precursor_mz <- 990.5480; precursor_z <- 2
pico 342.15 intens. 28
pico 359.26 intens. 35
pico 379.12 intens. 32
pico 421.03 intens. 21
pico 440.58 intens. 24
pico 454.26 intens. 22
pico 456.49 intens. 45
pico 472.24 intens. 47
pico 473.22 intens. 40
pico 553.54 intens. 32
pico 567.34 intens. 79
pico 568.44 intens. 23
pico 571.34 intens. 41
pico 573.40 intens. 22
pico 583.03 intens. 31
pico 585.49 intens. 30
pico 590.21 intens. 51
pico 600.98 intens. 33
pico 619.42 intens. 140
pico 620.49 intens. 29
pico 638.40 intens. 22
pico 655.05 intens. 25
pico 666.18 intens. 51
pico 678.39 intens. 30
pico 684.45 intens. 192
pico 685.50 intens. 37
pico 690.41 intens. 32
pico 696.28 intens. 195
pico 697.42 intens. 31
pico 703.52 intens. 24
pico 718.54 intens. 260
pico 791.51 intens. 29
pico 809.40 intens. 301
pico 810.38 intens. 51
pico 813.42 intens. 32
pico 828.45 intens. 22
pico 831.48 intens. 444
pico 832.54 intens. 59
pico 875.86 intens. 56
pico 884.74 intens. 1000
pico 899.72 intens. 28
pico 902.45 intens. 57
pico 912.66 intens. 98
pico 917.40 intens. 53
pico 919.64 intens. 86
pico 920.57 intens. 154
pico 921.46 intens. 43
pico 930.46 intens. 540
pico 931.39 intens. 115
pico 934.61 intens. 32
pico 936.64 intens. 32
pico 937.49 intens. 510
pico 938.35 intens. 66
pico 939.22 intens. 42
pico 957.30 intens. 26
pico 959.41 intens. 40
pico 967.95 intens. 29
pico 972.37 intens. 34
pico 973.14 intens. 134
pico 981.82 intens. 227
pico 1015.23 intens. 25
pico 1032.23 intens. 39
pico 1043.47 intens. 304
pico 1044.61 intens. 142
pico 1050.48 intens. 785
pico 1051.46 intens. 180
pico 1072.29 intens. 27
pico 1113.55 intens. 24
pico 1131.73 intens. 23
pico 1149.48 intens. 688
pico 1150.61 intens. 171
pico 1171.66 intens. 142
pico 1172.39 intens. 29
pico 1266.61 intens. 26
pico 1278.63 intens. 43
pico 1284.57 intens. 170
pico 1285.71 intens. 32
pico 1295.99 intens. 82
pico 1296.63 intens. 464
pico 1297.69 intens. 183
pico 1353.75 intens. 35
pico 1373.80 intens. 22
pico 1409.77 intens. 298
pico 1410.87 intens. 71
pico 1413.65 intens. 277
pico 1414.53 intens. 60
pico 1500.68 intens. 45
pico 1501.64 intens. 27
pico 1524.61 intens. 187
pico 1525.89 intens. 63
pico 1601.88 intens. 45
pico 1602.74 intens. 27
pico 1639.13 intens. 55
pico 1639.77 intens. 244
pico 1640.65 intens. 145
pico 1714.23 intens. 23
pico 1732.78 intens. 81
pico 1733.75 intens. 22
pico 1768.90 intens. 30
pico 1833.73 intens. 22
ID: LVKDDLFVIQLESTMTK
Certainty: probable, 90%
Other candidates: -
Precursor error: +8.3 ppm
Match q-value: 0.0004
Organism: Anaerotignum neopropionicum
Observed mass: 1979.081 Da
Assignments:
m/z 379.12: y3
m/z 567.34: y5
m/z 568.44: y5 iso1
m/z 571.34: b5
m/z 678.39: y6-H2O
m/z 684.45: b6
m/z 685.50: b6 iso1
m/z 696.28: y6
m/z 697.42: y6 iso1
m/z 809.40: y7
m/z 810.38: y7 iso1
m/z 813.42: b7-H2O
m/z 831.48: b7
m/z 832.54: b7 iso1
m/z 884.74: y15 2+
m/z 902.45: a8
m/z 912.66: b8-H2O
m/z 930.46: b8
m/z 931.39: b8 iso1
m/z 937.49: y8
m/z 938.35: y8 iso1
m/z 981.82: p-H2O 2+
m/z 1043.47: b9
m/z 1044.61: b9 iso1
m/z 1050.48: y9
m/z 1051.46: y9 iso1
m/z 1149.48: y10
m/z 1150.61: y10 iso1
m/z 1171.66: b10
m/z 1266.61: b11-H2O
m/z 1278.63: y11-H2O
m/z 1284.57: b11
m/z 1285.71: b11 iso1
m/z 1296.63: y11
m/z 1297.69: y11 iso1
m/z 1409.77: y12
m/z 1410.87: y12 iso1
m/z 1413.65: b12
m/z 1414.53: b12 iso1
m/z 1500.68: b13
m/z 1501.64: b13 iso1
m/z 1524.61: y13
m/z 1601.88: b14
m/z 1602.74: b14 iso1
m/z 1639.77: y14
m/z 1640.65: y14 iso1
m/z 1732.78: b15
m/z 1733.75: b15 iso1

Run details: Species in the dataset: Acetobacterium wieringae and Anaerotignum neopropionicum DSM 3847. Sample conditions: strain: Acetobacterium wieringae strain JM + Anaerotignum neopropionicum DSM 3847; material: cell pellet; treatment: carbon monoxide with 20 mM acetate; medium: basal medium with 1 mM formate, 0.1 g/L yeast extract, 20 mM acetate, CO/N2/CO2 (50:30:20) headspace; time: day 15; extract: SDS lysate, in-gel trypsin digest; fraction: gel slice 1. The peptides come from proteins digested with trypsin. Fragmentation by CID; spectra measured on LTQ Orbitrap. Fragment m/z values are accurate only to about 0.5.